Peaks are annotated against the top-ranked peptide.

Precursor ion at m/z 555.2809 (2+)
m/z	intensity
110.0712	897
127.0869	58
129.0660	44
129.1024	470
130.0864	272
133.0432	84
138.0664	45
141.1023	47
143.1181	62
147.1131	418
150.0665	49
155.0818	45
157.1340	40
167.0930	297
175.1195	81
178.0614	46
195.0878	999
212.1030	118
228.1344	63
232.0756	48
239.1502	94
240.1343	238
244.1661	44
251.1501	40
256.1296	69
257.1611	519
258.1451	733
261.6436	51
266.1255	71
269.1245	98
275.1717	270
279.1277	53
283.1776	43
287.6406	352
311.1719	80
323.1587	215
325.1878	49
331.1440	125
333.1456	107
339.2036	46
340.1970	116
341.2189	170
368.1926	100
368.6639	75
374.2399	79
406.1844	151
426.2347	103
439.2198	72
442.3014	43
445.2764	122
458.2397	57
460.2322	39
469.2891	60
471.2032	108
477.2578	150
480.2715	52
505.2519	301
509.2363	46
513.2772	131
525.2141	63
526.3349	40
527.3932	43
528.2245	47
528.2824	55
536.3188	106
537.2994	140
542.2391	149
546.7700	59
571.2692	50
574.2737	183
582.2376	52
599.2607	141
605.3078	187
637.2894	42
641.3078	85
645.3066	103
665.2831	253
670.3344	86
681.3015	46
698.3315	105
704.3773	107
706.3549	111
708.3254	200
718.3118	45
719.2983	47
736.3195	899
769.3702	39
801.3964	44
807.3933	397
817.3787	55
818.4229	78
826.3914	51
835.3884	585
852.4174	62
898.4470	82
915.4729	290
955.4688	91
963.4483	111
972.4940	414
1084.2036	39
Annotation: 147.1131 = y1 +K; 275.1717 = y2 +Q; 374.2399 = y3 +V; 445.2764 = y4 +A; 605.3078 = y5 +C[Carbamidomethyl]; 704.3773 = y6 +V; 818.4229 = y7 +N; 915.4729 = y8 +P; 458.2397 = y8++; 972.4940 = y9 +G; 195.0878 = b2 +HG; 406.1844 = b4 +PN; 505.2519 = b5 +V; 665.2831 = b6 +C[Carbamidomethyl]; 333.1456 = b6++; 736.3195 = b7 +A; 368.6639 = b7++; 835.3884 = b8 +V; 963.4483 = b9 +Q; 129.1024 = y1-H2O; 130.0864 = y1-NH3; 257.1611 = y2-H2O; 258.1451 = y2-NH3; 801.3964 = y7-NH3; 898.4470 = y8-NH3; 955.4688 = y9-NH3; 718.3118 = b7-H2O; 719.2983 = b7-NH3; 817.3787 = b8-H2O; 167.0930 = a2; 477.2578 = a5; 637.2894 = a6; 708.3254 = a7; 807.3933 = a8; 546.7700 = parent-NH3++; 127.0869 = internal GP-CO; 155.0818 = internal GP; 212.1030 = internal PN; 228.1344 = internal VQ; 232.0756 = internal C[Carbamidomethyl]A; 269.1245 = internal GPN; 311.1719 = internal PNV; 331.1440 = internal VC[Carbamidomethyl]A; 368.1926 = internal GPNV; 471.2032 = internal PNVC[Carbamidomethyl]; 542.2391 = internal PNVC[Carbamidomethyl]A; 641.3078 = internal PNVC[Carbamidomethyl]AV; 110.0712 = immonium H; 133.0432 = immonium C(cam)
Peptide: HGPNVC[Carbamidomethyl]AVQK
Assignment confidence: very high, 99%
PTMs: carbamidomethylation on C6
Formula: C46H76N16O14S
Calculated mass: 1108.5448 Da
Bond coverage: 9 of 9
Observed mass: 1108.547 Da
Order taken from the database: none

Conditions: Organism(s): Homo sapiens. The experiment used HCD for fragmentation.